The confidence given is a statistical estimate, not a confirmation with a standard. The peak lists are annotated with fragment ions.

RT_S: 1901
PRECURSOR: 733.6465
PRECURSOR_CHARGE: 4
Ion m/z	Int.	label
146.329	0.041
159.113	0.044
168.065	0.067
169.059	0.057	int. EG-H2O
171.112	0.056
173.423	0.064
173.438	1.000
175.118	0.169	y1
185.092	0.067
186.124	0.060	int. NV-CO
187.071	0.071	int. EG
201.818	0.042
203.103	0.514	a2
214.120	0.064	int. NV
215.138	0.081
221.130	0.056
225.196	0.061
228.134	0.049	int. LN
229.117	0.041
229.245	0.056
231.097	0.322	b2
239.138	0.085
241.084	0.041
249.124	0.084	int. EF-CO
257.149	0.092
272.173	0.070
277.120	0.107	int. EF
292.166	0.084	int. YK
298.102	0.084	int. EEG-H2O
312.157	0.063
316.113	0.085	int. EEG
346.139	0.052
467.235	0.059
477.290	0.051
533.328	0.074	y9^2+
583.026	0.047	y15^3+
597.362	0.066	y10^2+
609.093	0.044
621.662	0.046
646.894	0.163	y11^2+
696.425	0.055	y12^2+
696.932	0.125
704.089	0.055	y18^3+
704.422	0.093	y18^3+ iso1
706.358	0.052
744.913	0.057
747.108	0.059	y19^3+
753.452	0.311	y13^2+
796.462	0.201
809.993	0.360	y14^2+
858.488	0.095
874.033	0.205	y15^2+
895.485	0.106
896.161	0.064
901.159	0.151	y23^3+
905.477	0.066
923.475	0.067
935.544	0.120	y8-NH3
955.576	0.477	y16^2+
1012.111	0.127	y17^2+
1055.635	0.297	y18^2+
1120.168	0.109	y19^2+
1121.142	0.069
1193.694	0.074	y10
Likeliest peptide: TEEGEFESIYKLNVVQIPTNRPVIR 99%
Modifications: none | Elemental formula: C131H211N35O41 | Backbone bonds with an ion: 13 of 24 | Taxon: Clostridioides difficile | Residues whose order the peaks leave open: T1-E2, E3-F6, I17-I24

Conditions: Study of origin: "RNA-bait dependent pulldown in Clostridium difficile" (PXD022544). Sample: Clostridioides difficile 630. Conditions of this sample: strain: 630; material: cell lysate; extract: RNA-bait pull-down eluate (streptavidin beads). Enzymatic digestion was performed using trypsin. How were the spectra acquired? On Orbitrap Fusion, using HCD.